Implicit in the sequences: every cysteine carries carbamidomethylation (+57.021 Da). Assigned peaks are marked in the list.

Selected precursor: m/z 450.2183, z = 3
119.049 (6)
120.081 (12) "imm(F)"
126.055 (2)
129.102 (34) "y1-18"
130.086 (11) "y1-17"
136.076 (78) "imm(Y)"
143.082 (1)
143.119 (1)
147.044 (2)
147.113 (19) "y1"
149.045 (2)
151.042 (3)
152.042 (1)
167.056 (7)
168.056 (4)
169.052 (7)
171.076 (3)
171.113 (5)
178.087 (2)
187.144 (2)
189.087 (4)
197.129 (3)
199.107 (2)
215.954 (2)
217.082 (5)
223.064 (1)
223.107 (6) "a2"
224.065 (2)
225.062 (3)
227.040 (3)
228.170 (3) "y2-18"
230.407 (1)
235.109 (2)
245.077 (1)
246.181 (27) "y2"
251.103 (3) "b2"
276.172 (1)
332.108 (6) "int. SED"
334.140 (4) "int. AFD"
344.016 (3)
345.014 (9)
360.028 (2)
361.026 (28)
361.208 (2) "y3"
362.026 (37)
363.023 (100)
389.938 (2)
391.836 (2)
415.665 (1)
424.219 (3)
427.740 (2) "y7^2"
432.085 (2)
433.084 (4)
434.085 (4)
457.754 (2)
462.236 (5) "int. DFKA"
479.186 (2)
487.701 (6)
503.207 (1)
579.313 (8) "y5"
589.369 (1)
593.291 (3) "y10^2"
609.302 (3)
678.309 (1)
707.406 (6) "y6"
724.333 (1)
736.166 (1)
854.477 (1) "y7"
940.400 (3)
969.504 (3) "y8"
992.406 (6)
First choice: YSEDFKAFDVK
Confidence: near certain
Next best: nothing close
Mods: none
Molecular formula: C63H89N13O20
Cleavages seen: 9 of 10
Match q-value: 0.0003
Source protein: Predicted metalloprotease, contains C-terminal PDZ domain (SAMN05444388_105107, A0A1M5NS18)
Protein positions: 77-87

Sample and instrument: Material from Flavobacterium johnsoniae was analysed. Sample details: strain: CJ1827 (streptomycin-resistant derivative of ATCC 17061); material: cell lysate; medium: Casitone Yeast Extract (CYE); extract: anti-GFP co-immunoprecipitation after DSSO cross-linking. Enzymatic digestion was performed using trypsin. Mass spectrometer used: Q Exactive Plus. Where isotope peaks gave a fragment's charge, it was converted to its singly charged m/z.